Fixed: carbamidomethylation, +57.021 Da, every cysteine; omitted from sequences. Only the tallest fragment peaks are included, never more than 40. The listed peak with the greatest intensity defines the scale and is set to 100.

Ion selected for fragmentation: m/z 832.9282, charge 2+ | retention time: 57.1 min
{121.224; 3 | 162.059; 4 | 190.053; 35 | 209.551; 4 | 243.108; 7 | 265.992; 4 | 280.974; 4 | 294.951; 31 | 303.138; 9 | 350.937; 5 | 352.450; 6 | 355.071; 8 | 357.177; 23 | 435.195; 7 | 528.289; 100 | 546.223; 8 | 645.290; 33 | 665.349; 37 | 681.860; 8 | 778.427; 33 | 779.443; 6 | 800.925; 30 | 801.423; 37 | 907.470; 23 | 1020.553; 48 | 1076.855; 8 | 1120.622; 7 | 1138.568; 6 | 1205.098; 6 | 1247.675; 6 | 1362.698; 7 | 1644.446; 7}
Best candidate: [+42.0106]-M[+15.9949]IDQVLELHPGAQR
Reliability: confident, 99%
Chemical formula: C71H117N21O23S | Error: +4.0 ppm | Protein match: Hexosaminidase D (HEXD, Q8WVB3)
Ions assigned:
- a1, 162.06
- b1, 190.05
- b2, 303.14
- IDQ internal, 357.18
- y5, 528.29
- b4, 546.22
- b5, 645.29
- y6, 665.35
- y12++, 681.86
- y7, 778.43
- precursor-CH4SO++, 800.93
- precursor-CH4SO++ 13C, 801.42
- y8, 907.47
- y9, 1020.55
- y11, 1247.68

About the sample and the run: Sample organism: Homo sapiens. These are HCD spectra.